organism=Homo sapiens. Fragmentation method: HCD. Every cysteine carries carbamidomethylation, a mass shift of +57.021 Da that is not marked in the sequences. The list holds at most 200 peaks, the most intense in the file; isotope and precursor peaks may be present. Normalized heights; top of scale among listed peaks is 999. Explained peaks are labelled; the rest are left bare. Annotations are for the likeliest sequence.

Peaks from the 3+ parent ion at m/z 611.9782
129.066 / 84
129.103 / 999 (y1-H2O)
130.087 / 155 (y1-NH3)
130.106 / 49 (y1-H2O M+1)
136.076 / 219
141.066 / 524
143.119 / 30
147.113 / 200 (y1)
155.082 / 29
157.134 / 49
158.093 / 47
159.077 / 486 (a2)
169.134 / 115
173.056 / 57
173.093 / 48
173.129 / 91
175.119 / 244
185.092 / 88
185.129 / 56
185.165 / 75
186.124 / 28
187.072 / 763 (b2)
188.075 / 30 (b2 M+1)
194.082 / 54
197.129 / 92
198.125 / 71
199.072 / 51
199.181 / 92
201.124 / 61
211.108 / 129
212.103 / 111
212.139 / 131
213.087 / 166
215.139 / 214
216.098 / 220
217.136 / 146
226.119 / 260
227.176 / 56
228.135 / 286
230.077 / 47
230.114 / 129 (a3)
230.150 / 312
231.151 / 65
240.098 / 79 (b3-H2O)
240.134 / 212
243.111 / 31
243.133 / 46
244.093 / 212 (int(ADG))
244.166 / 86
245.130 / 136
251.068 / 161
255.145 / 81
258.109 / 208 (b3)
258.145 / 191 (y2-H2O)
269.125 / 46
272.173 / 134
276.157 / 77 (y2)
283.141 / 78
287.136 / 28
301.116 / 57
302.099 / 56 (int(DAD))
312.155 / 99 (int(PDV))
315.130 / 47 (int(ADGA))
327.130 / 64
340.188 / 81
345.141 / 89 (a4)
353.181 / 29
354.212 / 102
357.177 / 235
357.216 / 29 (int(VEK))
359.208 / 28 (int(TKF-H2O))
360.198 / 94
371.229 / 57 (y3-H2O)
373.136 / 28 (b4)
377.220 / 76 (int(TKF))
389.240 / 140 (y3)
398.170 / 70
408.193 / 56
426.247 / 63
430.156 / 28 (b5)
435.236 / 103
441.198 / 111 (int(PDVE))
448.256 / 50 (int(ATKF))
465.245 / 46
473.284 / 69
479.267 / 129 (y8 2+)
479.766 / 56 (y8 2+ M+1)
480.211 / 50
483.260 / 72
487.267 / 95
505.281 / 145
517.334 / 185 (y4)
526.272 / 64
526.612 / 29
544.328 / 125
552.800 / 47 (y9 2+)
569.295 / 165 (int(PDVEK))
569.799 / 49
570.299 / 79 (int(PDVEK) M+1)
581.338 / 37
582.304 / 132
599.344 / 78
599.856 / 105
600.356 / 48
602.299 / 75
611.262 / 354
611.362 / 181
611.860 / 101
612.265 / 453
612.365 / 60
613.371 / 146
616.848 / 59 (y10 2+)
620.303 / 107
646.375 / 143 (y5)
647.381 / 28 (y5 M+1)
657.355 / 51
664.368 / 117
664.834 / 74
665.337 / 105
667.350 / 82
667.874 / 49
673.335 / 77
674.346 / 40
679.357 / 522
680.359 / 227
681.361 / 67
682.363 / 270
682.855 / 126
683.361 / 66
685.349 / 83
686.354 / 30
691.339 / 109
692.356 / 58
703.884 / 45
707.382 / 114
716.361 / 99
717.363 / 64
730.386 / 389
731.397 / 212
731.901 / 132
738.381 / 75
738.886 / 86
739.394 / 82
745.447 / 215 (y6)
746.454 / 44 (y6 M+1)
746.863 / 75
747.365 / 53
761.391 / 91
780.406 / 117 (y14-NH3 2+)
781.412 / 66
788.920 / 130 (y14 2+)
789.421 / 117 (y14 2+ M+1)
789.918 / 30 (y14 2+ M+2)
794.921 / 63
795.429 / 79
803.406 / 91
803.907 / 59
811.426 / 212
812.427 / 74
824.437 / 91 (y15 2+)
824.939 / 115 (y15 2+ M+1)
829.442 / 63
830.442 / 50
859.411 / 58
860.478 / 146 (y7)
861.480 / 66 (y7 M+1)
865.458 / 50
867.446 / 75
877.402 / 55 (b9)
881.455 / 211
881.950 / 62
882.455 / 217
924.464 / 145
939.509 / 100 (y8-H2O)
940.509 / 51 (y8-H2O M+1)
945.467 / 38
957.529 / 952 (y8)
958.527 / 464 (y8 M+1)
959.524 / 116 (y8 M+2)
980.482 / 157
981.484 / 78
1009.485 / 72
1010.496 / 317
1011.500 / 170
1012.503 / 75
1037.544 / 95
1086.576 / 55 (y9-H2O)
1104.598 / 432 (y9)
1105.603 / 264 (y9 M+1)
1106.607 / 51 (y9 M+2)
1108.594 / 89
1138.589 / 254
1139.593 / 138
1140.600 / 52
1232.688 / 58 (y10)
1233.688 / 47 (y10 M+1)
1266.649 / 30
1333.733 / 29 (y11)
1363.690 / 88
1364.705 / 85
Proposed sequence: ADADGATKFPDVEKLEK
Certainty: 99%
Chemical formula: C80H128N20O29 | Monoisotopic mass: 1832.9156 Da | Mass error: -1.5 ppm | Explained intensity: 36% | Bonds covered: 15 of 16 | Organism: Homo sapiens | Residues the ladder does not order: A1-D2
Likely also present: VQEIPQKETTPFYPR (3+), giving y1 175.12, b2 228.14, y2 272.17, b3 357.18, y3 435.24, y4 582.30, y5 679.36, y7 881.46, y8 1010.50, y9 1138.59, y10 1266.65